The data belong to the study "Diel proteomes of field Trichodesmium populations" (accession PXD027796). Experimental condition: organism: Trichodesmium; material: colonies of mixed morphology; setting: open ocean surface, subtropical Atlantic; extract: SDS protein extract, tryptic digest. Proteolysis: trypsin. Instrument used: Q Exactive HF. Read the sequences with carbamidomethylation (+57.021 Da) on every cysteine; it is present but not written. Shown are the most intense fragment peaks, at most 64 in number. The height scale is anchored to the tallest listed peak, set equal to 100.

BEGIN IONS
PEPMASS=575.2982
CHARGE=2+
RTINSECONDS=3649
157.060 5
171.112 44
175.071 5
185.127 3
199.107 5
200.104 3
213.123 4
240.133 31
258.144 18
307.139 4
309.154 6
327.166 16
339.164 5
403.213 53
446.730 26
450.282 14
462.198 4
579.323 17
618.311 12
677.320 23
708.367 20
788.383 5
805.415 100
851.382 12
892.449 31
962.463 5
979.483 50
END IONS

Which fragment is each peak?
157.060: SS-H2O internal
171.112: b2
175.071: SS internal
240.133: b3-H2O
258.144: b3
327.166: b4-H2O
403.213: y6 2+
446.730: y7 2+
450.282: y3
579.323: y4
708.367: y5
805.415: y6
892.449: y7
962.463: y8-NH3
979.483: y8

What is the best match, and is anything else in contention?
- GLSSPEEFRK (99%)

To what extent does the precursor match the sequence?
Compared with the calculated m/z (575.2986), the error amounts to -0.6 ppm.